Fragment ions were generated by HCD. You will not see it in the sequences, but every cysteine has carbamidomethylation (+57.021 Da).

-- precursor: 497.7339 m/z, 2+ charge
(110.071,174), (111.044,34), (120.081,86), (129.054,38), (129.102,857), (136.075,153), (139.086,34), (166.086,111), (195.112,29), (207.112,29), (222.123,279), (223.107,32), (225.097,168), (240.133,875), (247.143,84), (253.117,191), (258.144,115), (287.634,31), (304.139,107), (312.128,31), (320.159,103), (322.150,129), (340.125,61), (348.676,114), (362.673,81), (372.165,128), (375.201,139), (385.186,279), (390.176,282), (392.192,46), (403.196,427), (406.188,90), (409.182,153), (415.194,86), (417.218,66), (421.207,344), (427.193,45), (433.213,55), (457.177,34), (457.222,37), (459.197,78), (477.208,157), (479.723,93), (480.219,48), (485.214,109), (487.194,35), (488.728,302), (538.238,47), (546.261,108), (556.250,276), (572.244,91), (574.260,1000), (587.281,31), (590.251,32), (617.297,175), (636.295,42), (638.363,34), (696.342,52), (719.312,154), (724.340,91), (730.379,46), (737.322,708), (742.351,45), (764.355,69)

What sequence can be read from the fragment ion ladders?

Precursor at m/z 497.7339 and 2+, hence neutral mass 993.453 Da.

With water plus a proton (19.018) as the starting point, the y ladder from the C-terminus reads:
y1 166.086: +147.068 = F
y2 253.117: +87.031 = S
y3 390.176: +137.059 = H
y4 477.208: +87.032 = S
y5 574.260: +97.052 = P
y6 737.322: +163.062 = Y
From: last y ion; to: whole peptide (MH+); difference: 257.14 = possibly E + K, or R + T (order not shown)

We read the b series from the N-terminus, starting from a proton (1.007):
b2 258.144: +257.137 = possibly E + K, or R + T (order not shown)
b3 421.207: +163.063 = Y
b ion 742.351: +321.144 = a gap, left open
Step from the last b ion to MH+ less water: 234.10 = possibly A + Y, or F + S, or H + P (order not shown)

These singly charged ions give only part of the sequence: {257.137}YPSHSF.

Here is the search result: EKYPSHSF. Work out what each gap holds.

EK accounts for the 257.137 gap (calc. 257.138).
Its calculated mass is 993.456 Da, and the precursor gives 993.453.

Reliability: 99%
Marked peaks: {"110.071": "imm H", "120.081": "imm F", "136.075": "imm Y", "166.086": "y1", "225.097": "int(SH)", "240.133": "b2-H2O", "253.117": "y2", "258.144": "b2", "287.634": "y5^2", "304.139": "int(PSH-H2O)", "312.128": "int(SHS)", "322.150": "int(PSH)", "362.673": "b6-H2O^2", "372.165": "y3-H2O", "390.176": "y3", "403.196": "b3-H2O", "406.188": "b7-H2O^2", "409.182": "int(PSHS)", "415.194": "b7^2", "421.207": "b3", "433.213": "y7^2", "459.197": "y4-H2O", "477.208": "y4", "485.214": "int(YPSH)", "488.728": "precursor-H2O^2", "556.250": "y5-H2O", "574.260": "y5", "587.281": "b5-H2O", "719.312": "y6-H2O", "724.340": "b6-H2O", "737.322": "y6", "742.351": "b6"}